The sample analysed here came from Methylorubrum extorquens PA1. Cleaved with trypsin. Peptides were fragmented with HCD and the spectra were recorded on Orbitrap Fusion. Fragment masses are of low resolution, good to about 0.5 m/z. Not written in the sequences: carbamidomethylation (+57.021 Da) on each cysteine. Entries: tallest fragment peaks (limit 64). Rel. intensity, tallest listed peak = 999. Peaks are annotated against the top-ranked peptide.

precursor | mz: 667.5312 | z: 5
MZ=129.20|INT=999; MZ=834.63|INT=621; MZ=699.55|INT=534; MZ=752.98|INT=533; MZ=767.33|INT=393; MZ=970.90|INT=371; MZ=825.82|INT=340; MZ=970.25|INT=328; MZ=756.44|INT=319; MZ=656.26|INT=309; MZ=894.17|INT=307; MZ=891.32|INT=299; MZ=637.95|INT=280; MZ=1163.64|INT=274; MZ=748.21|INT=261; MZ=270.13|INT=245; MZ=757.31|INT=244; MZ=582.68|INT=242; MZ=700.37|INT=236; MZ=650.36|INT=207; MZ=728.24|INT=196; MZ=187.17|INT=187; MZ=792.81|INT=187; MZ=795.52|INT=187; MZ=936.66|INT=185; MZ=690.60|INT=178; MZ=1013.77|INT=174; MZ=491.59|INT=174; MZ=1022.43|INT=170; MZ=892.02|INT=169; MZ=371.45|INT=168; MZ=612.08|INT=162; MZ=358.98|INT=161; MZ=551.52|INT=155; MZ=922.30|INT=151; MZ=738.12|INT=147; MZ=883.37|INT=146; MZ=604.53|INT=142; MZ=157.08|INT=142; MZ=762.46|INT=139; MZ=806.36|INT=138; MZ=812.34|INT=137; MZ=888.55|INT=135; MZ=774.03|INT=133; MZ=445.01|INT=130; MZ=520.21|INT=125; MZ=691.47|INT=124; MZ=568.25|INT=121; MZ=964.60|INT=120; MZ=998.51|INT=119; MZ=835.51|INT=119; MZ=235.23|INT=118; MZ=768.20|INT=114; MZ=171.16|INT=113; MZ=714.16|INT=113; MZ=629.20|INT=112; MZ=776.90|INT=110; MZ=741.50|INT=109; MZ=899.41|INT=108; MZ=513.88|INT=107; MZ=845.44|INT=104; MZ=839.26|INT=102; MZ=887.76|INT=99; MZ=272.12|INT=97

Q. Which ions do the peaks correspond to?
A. y6 at 741.50 | y6^2 at 371.45 | y7 at 888.55 | y7^2 at 445.01 | y10 at 1163.64 | y12^2 at 699.55 | y14^2 at 825.82 | y16^3 at 637.95 | y17^2 at 1013.77 | y24^3 at 936.66 | y25^3 at 970.25 | y27^3 at 1022.43 | b2 at 157.08 | b3 at 270.13 | a2 or y1-18 at 129.20

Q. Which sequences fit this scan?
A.
* GVLGVTDRPNVSIDFNHDPHSSTFHLDQTK - firm

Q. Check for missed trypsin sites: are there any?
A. Missed sites: 0.

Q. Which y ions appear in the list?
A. y6, y7, y10, y12, y14, y16, y17, y24, y25 and y27.

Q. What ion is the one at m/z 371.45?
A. The ion observed at m/z 371.45 is y6^2. It represents the last 6 residues (HLDQTK), charge 2+.

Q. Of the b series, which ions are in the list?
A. b2 and b3.